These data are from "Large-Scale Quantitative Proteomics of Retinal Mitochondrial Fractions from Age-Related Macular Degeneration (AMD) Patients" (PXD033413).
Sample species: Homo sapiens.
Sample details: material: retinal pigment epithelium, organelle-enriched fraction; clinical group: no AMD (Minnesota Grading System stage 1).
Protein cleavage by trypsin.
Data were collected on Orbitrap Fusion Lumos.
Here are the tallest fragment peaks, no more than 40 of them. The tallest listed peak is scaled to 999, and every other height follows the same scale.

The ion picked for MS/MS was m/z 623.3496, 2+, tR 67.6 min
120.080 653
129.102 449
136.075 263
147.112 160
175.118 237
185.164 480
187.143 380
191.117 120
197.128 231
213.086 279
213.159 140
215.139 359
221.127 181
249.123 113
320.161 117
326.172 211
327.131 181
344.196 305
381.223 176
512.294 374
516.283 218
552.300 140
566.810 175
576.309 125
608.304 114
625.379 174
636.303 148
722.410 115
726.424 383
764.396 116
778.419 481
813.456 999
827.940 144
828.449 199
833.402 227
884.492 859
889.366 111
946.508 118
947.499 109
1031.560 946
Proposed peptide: LTFASTLSHLR (99%)
Chemical formula: C56H92N16O16
Calculated monoisotopic mass: 1244.6877 Da
Mass error: -2.5 ppm
Share of listed intensity explained: 59%
Cleavages seen: 8 of 10
Measured neutral mass: 1244.685 Da
Order taken from the database: S8-L10
Fragment annotation: 120.080 (imm F); 175.118 (y(1)+); 187.143 (a(2)+); 197.128 (b(2)-H2O+); 215.139 (b(2)+); 221.127 (TF-CO internal); 249.123 (TF internal); 320.161 (TFA internal); 344.196 (b(3)-H2O+); 512.294 (y(4)+); 516.283 (y(9)++); 566.810 (y(10)++); 625.379 (y(5)+); 726.424 (y(6)+); 813.456 (y(7)+); 884.492 (y(8)+); 1031.560 (y(9)+)